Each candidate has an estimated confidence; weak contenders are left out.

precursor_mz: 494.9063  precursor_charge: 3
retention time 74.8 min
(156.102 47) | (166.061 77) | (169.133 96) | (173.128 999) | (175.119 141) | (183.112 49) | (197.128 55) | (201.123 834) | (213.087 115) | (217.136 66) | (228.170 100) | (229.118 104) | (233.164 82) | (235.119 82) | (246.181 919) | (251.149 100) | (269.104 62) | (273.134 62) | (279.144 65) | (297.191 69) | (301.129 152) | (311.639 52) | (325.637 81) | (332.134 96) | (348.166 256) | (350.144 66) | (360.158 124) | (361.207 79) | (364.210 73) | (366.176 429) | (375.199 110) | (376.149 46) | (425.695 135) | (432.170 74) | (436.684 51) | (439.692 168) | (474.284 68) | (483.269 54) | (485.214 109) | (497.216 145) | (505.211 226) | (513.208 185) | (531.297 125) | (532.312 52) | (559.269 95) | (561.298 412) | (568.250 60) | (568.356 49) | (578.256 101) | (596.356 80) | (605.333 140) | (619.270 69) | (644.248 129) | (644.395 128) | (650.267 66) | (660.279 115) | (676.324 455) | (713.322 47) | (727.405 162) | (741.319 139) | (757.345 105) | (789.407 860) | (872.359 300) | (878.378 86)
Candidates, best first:
1. DIHPDYHMIDVK: near certain
PTMs: none | Precursor mass error: -0.2 ppm | Matched intensity: 43% | Bond coverage: 8 of 11 | Protein: Large ribosomal subunit protein bL31 (rpmE, Q5LNE9) | Residues: 4-15
Annotation: y2 at 246.181, y3 at 361.207, y5 at 605.333, y9²⁺ at 559.269, b2 at 229.118, b3 at 366.176, b5 at 578.256, b6 at 741.319, b7 at 878.378, b7²⁺ at 439.692, b8²⁺ at 505.211, b10²⁺ at 619.270, y2-H2O at 228.170, b3-H2O at 348.166, a2 at 201.123, a6 at 713.322, internal HPD at 350.144, internal MID at 360.158, internal PDY at 376.149, internal YHM at 432.170, internal HMID at 497.216, internal HPDY at 513.208, internal PDYHM at 644.248

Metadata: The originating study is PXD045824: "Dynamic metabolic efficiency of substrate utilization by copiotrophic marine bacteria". Organisms in this study: Alteromonas macleodii and Ruegeria pomeroyi DSS-3. Proteolysis was carried out with trypsin. Note that the instrument was Orbitrap Fusion.